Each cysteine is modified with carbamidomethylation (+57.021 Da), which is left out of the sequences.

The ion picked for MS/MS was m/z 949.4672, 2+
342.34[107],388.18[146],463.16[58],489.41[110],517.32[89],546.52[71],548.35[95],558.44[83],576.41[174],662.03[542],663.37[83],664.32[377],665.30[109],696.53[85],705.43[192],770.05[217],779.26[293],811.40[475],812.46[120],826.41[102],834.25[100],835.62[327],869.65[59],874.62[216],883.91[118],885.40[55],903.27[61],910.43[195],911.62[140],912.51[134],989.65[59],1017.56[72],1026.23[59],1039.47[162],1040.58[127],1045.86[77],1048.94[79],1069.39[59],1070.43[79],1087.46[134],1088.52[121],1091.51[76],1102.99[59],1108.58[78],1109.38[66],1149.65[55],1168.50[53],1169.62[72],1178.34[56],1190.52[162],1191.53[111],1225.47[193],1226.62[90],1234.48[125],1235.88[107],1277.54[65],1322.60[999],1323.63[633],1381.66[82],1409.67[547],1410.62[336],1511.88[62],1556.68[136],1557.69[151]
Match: DIIFSPGEEVFFERVGG 99%
Molecular formula: C88H128N20O27; Calculated mass: 1896.9258 Da; Error: -3.1 ppm; Explained intensity: 71%; Backbone bonds with an ion: 12 of 16; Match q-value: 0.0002; Protein match: Probable peptidyl-prolyl cis-trans isomerase C27F1.06c (SPAC27F1.06c, Q10175); Protein positions: 95-111; Protein's organism: Schizosaccharomyces pombe; Neutral mass: 1896.920 Da
Peak assignments:
342.34[107] = b3,388.18[146] = y4,463.16[58] = unassigned,489.41[110] = b4,517.32[89] = y5,546.52[71] = unassigned,548.35[95] = a5,558.44[83] = unassigned,576.41[174] = unassigned,662.03[542] = y12++,663.37[83] = unassigned,664.32[377] = y6,665.30[109] = y6 13C,696.53[85] = y13-H2O++,705.43[192] = y13++,770.05[217] = y14-H2O++,779.26[293] = unassigned,811.40[475] = y7,812.46[120] = y7 13C,826.41[102] = y15-H2O++,834.25[100] = unassigned,835.62[327] = y15++,869.65[59] = unassigned,874.62[216] = unassigned,883.91[118] = unassigned,885.40[55] = unassigned,903.27[61] = unassigned,910.43[195] = y8,911.62[140] = y8 13C,912.51[134] = unassigned,989.65[59] = unassigned,1017.56[72] = unassigned,1026.23[59] = unassigned,1039.47[162] = y9,1040.58[127] = y9 13C,1045.86[77] = unassigned,1048.94[79] = unassigned,1069.39[59] = b10-H2O,1070.43[79] = b10-NH3,1087.46[134] = b10,1088.52[121] = unassigned,1091.51[76] = unassigned,1102.99[59] = unassigned,1108.58[78] = unassigned,1109.38[66] = unassigned,1149.65[55] = unassigned,1168.50[53] = y10,1169.62[72] = unassigned,1178.34[56] = unassigned,1190.52[162] = unassigned,1191.53[111] = unassigned,1225.47[193] = y11,1226.62[90] = y11 13C,1234.48[125] = b11,1235.88[107] = unassigned,1277.54[65] = unassigned,1322.60[999] = y12,1323.63[633] = y12 13C,1381.66[82] = b12,1409.67[547] = y13,1410.62[336] = y13 13C,1511.88[62] = unassigned,1556.68[136] = y14,1557.69[151] = y14 13C

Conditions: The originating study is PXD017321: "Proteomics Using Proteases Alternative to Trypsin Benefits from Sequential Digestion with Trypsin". Organism of origin: Schizosaccharomyces pombe OY26. Conditions of this sample: strain: oy26; material: whole cell lysate; extract: in-gel digest with AspN. Enzyme used for proteolysis: Asp-N. Fragmentation by CID; spectra measured on LTQ Orbitrap Elite. Fragments were measured at unit resolution, so match them within 0.5 m/z.